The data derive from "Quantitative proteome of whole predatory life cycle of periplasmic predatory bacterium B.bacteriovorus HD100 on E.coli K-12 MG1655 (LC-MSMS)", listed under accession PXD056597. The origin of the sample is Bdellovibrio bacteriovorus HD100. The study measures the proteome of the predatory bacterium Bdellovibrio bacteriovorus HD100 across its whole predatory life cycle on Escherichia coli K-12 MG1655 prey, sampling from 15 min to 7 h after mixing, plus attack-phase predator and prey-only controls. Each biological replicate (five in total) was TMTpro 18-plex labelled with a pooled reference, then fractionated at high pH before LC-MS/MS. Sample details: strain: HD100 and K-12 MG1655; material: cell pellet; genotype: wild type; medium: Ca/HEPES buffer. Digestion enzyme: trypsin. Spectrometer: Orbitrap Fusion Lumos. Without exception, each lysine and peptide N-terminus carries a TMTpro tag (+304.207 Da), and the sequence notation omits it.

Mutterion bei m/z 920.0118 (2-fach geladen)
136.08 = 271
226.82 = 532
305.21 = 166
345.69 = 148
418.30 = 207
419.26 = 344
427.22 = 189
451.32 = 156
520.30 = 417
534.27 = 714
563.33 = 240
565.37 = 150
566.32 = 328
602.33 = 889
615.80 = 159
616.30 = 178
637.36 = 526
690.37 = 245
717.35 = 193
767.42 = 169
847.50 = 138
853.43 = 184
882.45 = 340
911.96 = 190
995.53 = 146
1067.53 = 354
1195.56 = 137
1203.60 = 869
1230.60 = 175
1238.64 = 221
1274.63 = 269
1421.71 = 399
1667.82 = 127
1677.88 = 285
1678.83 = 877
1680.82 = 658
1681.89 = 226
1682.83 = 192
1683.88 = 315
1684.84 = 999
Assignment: LILTYEAEAENIR - 90%
Formula: C76[13C]7H136N18[15N]2O26 | Theoretical neutral mass: 1838.0110 Da | Precursor mass error: -1.1 ppm | Backbone bonds with an ion: 3 of 12 | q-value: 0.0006 | Organism: Bdellovibrio bacteriovorus | Residues whose order the peaks leave open: T4-E8, A9-R13
Labelled peaks:
136.08 = 271 <Y immonium>
226.82 = 532 <n/a>
305.21 = 166 <intact tag>
345.69 = 148 <n/a>
418.30 = 207 <b1+>
419.26 = 344 <n/a>
427.22 = 189 <n/a>
451.32 = 156 <n/a>
520.30 = 417 <n/a>
534.27 = 714 <n/a>
563.33 = 240 <n/a>
565.37 = 150 <n/a>
566.32 = 328 <n/a>
602.33 = 889 <y5+>
615.80 = 159 <n/a>
616.30 = 178 <n/a>
637.36 = 526 <n/a>
690.37 = 245 <n/a>
717.35 = 193 <n/a>
767.42 = 169 <n/a>
847.50 = 138 <n/a>
853.43 = 184 <n/a>
882.45 = 340 <n/a>
911.96 = 190 <n/a>
995.53 = 146 <n/a>
1067.53 = 354 <n/a>
1195.56 = 137 <y10+>
1203.60 = 869 <n/a>
1230.60 = 175 <n/a>
1238.64 = 221 <n/a>
1274.63 = 269 <n/a>
1421.71 = 399 <y12+>
1667.82 = 127 <n/a>
1677.88 = 285 <n/a>
1678.83 = 877 <n/a>
1680.82 = 658 <n/a>
1681.89 = 226 <n/a>
1682.83 = 192 <n/a>
1683.88 = 315 <n/a>
1684.84 = 999 <n/a>